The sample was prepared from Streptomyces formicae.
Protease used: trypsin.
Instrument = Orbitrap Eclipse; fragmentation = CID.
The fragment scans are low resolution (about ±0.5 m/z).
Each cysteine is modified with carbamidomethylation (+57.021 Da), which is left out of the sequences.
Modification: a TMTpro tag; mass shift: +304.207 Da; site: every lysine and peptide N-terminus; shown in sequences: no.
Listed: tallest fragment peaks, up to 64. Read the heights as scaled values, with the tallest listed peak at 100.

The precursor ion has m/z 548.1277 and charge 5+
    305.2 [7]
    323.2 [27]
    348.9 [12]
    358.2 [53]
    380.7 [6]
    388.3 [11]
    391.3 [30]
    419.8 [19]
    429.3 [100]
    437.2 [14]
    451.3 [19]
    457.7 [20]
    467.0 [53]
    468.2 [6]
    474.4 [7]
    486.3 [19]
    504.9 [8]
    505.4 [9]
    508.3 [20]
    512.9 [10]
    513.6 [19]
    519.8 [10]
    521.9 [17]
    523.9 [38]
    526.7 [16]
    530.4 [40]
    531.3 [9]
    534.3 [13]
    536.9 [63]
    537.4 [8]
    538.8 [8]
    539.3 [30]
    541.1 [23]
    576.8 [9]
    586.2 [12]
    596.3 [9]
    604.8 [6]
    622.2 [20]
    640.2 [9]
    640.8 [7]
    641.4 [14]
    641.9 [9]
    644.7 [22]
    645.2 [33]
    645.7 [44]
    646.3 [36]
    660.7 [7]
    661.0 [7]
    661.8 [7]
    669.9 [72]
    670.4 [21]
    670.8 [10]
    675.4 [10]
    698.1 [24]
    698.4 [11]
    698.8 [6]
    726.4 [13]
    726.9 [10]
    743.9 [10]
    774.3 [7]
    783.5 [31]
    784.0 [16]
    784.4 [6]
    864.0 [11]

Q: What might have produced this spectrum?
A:
  TKPHVNIGTIGHIDHGK - 99%

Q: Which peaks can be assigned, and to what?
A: 669.9 [y10++], 536.9 [b4++], 645.2 [y3+], 783.5 [y12++], 508.3 [y2+], 419.8 [b2++], 451.3 [y1+], 641.4 [y9++], 726.4 [y11++], 864.0 [b11++], 661.0 [y10-H2O++], 380.7 [y4++], 468.2 [b3++]